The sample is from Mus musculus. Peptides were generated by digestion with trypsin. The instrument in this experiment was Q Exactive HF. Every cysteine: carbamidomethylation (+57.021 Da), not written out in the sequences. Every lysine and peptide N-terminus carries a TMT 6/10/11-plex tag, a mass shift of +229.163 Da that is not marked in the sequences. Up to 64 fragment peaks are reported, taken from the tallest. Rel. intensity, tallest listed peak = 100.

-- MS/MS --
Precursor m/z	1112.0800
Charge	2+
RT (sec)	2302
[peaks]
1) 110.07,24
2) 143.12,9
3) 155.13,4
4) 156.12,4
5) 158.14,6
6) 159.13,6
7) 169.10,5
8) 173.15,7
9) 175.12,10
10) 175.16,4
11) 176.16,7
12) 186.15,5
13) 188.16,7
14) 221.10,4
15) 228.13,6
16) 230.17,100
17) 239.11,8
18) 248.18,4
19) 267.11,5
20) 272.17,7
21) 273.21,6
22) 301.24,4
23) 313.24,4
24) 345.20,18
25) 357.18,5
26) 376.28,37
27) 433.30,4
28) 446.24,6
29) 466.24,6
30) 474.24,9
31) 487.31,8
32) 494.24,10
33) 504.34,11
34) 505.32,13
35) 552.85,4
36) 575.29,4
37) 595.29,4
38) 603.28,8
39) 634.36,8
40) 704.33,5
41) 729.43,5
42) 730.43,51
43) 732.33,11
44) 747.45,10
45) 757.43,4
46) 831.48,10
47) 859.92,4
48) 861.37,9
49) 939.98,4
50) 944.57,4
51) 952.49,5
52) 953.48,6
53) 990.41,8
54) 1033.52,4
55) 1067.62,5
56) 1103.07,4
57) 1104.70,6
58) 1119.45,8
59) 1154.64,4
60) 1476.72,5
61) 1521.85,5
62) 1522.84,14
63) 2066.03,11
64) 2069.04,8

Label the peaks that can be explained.
376.28	y1+
505.32	y2+
634.36	y3+
747.45	y4+
1104.70	y5+
939.98	y11++
345.20	b1+
474.24	b2+
603.28	b3+
732.33	b4+
861.37	b5+
990.41	b6+
1119.45	b7+
1476.72	b8+
859.92	b10++
487.31	y2-H2O+
729.43	y4-H2O+
446.24	a2+
575.29	a3+
704.33	a4+
1103.07	precursor-H2O++
230.17	whole tag

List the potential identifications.
DEEEEEEKLEEK
ID confidence: near certain, 99%
Other candidates: n/a

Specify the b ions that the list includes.
b1, b2, b3, b4, b5, b6, b7, b8 and b10.

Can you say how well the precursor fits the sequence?
The mass error is +2.0 ppm, as the calculated m/z is 1112.0778.